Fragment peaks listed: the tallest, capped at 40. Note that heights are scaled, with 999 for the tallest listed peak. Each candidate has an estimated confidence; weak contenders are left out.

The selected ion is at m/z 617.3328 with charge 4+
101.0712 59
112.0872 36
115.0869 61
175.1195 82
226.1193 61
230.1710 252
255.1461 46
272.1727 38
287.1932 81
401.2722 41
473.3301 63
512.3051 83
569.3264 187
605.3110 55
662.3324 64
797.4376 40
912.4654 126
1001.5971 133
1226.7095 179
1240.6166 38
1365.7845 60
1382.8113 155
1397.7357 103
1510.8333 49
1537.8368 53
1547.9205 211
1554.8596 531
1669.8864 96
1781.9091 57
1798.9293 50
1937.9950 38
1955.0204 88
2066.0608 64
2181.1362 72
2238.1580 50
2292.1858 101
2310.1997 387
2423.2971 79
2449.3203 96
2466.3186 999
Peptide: (tmt)-GPQGVEDGDRPQPSSK(tmt)TPR - very strong
PTMs: a TMT 6/10/11-plex tag on the N-terminus and a TMT 6/10/11-plex tag on K16
Theoretical neutral mass: 2465.3028 Da
Cleavages seen: 11 of 18
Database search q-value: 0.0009
Protein's organism: Homo sapiens
Measured neutral mass: 2465.302 Da
Residues the ladder does not order: P2-Q3, G8-D9, P11-Q12, P13-T17
Ions assigned:
101.0712 59 imm(Q)
112.0872 36 imm(R-NH3)
115.0869 61 unknown
175.1195 82 y1
226.1193 61 int PQ
230.1710 252 tag ion
255.1461 46 y2-NH3
272.1727 38 y2
287.1932 81 b1
401.2722 41 unknown
473.3301 63 unknown
512.3051 83 b3
569.3264 187 b4
605.3110 55 unknown
662.3324 64 unknown
797.4376 40 b6
912.4654 126 b7
1001.5971 133 y7
1226.7095 179 y9
1240.6166 38 b10
1365.7845 60 y10-NH3
1382.8113 155 y10
1397.7357 103 unknown
1510.8333 49 unknown
1537.8368 53 y12-NH3
1547.9205 211 unknown
1554.8596 531 y12
1669.8864 96 y13
1781.9091 57 y14-NH3
1798.9293 50 y14
1937.9950 38 y16-NH3
1955.0204 88 y16
2066.0608 64 y17-NH3
2181.1362 72 unknown
2238.1580 50 unknown
2292.1858 101 unknown
2310.1997 387 unknown
2423.2971 79 unknown
2449.3203 96 unknown
2466.3186 999 p

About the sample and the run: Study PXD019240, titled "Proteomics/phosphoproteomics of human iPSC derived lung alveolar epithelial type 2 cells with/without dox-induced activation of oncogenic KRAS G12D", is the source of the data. The sample is from Homo sapiens. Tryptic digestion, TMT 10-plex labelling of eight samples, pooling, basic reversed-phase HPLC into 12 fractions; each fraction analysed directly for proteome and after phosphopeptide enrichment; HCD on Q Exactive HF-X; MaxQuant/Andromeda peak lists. Experimental condition: strain: iPSC line with NKX2-1 GFP and SFTPC tdTomato reporters; material: iPSC-derived alveolar epithelial type 2 cells; genotype: doxycycline-inducible KRAS G12D in AAVS1; extract: whole proteome; tmt mix: doxycycline vs vehicle. Proteins were subjected to digestion with trypsin. Measurements were performed with Q Exactive HF-X as the instrument. Charge deconvolution was applied to those fragments whose charge was readable.